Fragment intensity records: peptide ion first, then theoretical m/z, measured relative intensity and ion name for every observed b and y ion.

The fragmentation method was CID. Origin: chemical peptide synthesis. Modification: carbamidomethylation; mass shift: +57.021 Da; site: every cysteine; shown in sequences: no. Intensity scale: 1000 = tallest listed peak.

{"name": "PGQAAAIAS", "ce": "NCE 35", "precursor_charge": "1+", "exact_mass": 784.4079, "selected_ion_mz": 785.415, "masses": [283.14,354.18,425.21,432.25,496.25,609.34,631.34,680.37], "heights": [170,140,120,10,490,920,10,1000], "annotation": ["b3","b4","b5","y5","b6","b7","y7","b8"]}

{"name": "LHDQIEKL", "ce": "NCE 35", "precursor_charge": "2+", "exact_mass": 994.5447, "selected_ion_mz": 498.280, "masses": [251.15,251.67,260.20,366.18,368.68,373.21,389.24,432.73,441.74,607.32,630.38,736.36,745.41,864.46,882.47], "heights": [410,60,130,110,10,20,60,170,1000,180,80,580,600,70,20], "annotation": ["b2","y4^2","y2","b3","b6^2","y6^2","y3","b7^2","y7^2","b5","y5","b6","y6","b7","y7"]}

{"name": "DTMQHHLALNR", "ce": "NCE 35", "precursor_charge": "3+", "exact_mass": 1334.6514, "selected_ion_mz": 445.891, "masses": [175.12,201.63,217.08,289.16,293.69,348.12,362.22,375.65,402.25,430.75,432.20,467.71,473.28,476.18,494.78,524.26,560.30,581.28,586.37,610.82,613.24,723.43,750.30,860.48], "heights": [50,40,80,40,50,30,220,60,320,310,170,70,340,50,140,40,1000,40,140,30,20,70,70,20], "annotation": ["y1","y3^2","b2","y2","y5^2","b3","y6^2","b6^2","y3","y7^2","b7^2","b8^2","y4","b4","y8^2","b9^2","y9^2","b10^2","y5","y10^2","b5","y6","b6","y7"]}

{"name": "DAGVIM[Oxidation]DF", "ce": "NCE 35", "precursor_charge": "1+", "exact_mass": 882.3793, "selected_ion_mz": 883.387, "masses": [281.11,343.16,428.15,456.25,541.23,603.28,640.30,697.32,718.31,768.36], "heights": [20,210,810,270,850,750,100,380,1000,120], "annotation": ["y2","b4","y3","b5","y4","b6","y5","y6","b7","y7"]}

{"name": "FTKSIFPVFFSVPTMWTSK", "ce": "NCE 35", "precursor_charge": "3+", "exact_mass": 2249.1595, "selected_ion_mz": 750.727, "masses": [335.19,425.71,475.24,521.27,534.30,577.33,592.29,607.83,651.35,652.31,665.83,700.88,724.40,850.41,865.45,893.97,920.52,949.48,958.49,1009.02,1036.51,1067.59,1183.58,1400.76], "heights": [20,120,20,40,40,60,30,20,60,40,30,290,140,1000,30,20,60,80,50,20,80,40,30,30], "annotation": ["y3","y7^2","y8^2","y4","b9^2","b5","y10^2","b10^2","b11^2","y5","y11^2","b12^2","b6","y7","b15^2","y15^2","b8","y8","b16^2","b17^2","y9","b9","y10","b12"]}